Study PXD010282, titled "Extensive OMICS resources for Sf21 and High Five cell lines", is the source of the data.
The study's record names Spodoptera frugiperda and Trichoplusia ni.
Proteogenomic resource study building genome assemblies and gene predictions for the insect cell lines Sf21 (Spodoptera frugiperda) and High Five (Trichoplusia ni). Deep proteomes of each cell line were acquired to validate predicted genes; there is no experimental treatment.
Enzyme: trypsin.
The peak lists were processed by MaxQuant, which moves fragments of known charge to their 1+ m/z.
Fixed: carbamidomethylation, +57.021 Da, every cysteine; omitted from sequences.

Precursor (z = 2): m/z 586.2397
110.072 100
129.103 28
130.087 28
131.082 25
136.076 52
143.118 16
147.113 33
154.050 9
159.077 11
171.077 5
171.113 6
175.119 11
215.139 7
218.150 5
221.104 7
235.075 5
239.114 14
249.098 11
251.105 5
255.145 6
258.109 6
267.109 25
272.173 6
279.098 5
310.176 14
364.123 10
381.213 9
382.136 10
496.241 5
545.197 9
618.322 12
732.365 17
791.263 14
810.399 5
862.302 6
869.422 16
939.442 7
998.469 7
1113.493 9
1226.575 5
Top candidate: HEDYMDAYK
Chance of being right: 99%
Alternative assignments: none found
Cleavages seen: 7 of 8; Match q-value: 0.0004; From protein: Tripeptidyl-peptidase 2 (LOC118270623, A0A9R0DX03); Precursor neutral mass: 1170.465 Da
Peak assignments:
mz,ion
147.11,y1
310.18,y2
381.21,y3
496.24,y4
267.11,b2
382.14,b3
545.20,b4
791.26,b6
862.30,b7
129.10,y1-H2O
130.09,y1-NH3
249.10,b2-H2O
364.12,b3-H2O
239.11,a2
251.11,internal DY-CO
279.10,internal DY
110.07,imm. H
136.08,imm. Y